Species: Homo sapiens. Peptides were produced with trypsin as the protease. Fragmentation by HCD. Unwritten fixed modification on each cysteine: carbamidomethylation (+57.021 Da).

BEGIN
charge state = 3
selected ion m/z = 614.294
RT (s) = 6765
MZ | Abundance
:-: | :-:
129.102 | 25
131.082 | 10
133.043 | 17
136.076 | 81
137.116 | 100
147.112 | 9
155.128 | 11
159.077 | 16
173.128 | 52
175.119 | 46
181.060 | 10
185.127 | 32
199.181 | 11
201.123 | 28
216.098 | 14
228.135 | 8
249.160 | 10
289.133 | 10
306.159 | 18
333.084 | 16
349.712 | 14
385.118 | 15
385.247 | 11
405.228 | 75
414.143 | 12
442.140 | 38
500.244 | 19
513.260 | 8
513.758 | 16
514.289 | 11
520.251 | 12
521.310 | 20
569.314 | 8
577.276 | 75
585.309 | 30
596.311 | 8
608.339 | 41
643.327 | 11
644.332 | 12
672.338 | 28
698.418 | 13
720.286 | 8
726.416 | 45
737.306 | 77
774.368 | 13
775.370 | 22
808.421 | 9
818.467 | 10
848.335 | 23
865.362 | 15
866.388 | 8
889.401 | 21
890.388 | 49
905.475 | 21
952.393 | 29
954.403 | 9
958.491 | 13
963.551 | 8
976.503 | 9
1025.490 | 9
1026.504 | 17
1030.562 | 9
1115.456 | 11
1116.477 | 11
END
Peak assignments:
imm Y	136.076
y6	737.306
y5	577.276
y3	405.228
y1	175.119
b7	726.416
y8	952.393
y7-NH3	848.335
b5	500.244
y2	306.159
imm C(cam)	133.043
CGD internal	333.084
y7	865.362
b9-H2O	958.491
a7	698.418
y4	520.251
y9	1115.456
y2-NH3	289.133
b9	976.503
b6-NH3	596.311
y6-NH3	720.286
Candidates, best first: {"(carb)-VGDGKILYSQCGDVMR": "confident"}
Molecular formula: C76H125N23O26S2 | Taxon: Homo sapiens | Neutral mass: 1839.860 Da | Residues the ladder does not order: V1-K5